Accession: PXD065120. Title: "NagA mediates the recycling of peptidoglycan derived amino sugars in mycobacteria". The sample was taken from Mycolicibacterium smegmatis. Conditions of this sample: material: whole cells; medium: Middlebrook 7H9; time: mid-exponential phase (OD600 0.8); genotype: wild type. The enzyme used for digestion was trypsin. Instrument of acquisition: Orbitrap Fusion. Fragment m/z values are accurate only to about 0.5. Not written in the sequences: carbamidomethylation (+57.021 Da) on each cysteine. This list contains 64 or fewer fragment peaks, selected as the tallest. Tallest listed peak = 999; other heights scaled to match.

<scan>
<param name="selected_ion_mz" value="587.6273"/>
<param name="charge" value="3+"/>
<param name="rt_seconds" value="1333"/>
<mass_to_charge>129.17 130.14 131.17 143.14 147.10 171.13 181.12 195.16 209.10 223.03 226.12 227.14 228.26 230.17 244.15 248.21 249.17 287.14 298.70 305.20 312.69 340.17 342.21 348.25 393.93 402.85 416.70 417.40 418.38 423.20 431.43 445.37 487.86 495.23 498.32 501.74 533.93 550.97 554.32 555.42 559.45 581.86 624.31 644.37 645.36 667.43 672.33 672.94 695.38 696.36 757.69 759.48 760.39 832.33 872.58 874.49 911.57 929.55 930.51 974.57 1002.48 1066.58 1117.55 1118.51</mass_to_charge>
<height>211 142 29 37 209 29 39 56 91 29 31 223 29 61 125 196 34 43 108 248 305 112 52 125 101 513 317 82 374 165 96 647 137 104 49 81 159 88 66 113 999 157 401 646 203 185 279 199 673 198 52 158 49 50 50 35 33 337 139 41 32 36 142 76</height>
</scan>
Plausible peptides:
1. SRHNEAHGIDPELGTK: very strong, 99%
Elemental formula: C73H117N25O26 | Monoisotopic mass: 1759.8602 Da | Matched intensity: 77% | Backbone bonds with an ion: 12 of 15 | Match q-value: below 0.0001 | Measured neutral mass: 1759.860 Da | Order not fixed by the main ion series: S1-R2, H3-N4, P11-E12
Annotation:
129.17  y1-18
147.10  y1
226.12  b2-18
227.14  b2-17
230.17  y2-18
244.15  b2
248.21  y2
287.14  y3-18
305.20  y3
312.69  b5^2
348.25  b6^2
416.70  b7^2
418.38  y4
423.20  y12^3
445.37  b8^2
495.23  b4
501.74  b9^2
533.93  y10^2
559.45  b10^2
581.86  precursor-18^3
624.31  b5
644.37  y6
645.36  y6 iso1
672.33  b12^2
695.38  b6
696.36  b6 iso1
757.69  b14^2
759.48  y7 or y14^2
832.33  b7
872.58  y8
911.57  y9-18
929.55  y9
930.51  y9 iso1
1002.48  b9
1066.58  y10
1117.55  b10
1118.51  b10 iso1